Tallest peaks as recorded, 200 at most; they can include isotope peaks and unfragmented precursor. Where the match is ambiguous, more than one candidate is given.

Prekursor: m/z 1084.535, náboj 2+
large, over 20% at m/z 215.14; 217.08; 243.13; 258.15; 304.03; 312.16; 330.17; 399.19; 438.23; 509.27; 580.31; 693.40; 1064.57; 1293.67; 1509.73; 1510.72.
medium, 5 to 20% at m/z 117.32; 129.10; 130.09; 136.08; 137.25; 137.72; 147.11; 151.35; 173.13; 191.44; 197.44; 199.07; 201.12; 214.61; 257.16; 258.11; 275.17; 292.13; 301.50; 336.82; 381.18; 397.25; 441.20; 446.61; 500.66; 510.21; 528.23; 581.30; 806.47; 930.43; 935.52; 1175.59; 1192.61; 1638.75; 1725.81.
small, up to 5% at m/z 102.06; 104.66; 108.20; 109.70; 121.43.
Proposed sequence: IESLSESETQEELIAAYQK - very strong, 99%
Molecular formula: C93H150N22O37; Calculated monoisotopic mass: 2167.0532 Da; Share of listed intensity explained: 75%; Cleavages seen: 16 of 18
Annotated peaks:
102.06  Imm-E
129.10  y1-H2O
130.09  y1-NH3
136.08  Imm-Y
147.11  y1
173.13  internal-SL-CO
199.07  internal-ES-H2O
201.12  internal-SL
215.14  a2
217.08  internal-ES
243.13  b2
257.16  y2-H2O
258.15  y2-NH3
275.17  y2
292.13  internal-YQ
312.16  b3-H2O
330.17  b3
438.23  y3
509.27  y4
580.31  y5
693.40  y6
806.47  y7
935.52  y8
1064.57  y9
1175.59  y10-NH3
1192.61  y10
1293.67  y11
1509.73  y13
1638.75  y14
1725.81  y15

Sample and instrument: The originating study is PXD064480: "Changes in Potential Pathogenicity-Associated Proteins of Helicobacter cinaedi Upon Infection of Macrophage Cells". The sample material stems from Helicobacter cinaedi CCUG 18818 = ATCC BAA-847. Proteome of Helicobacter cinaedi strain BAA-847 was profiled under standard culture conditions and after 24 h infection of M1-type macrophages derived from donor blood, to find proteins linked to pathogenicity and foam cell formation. Protein cleavage by trypsin. Which instrument? Q Exactive HF.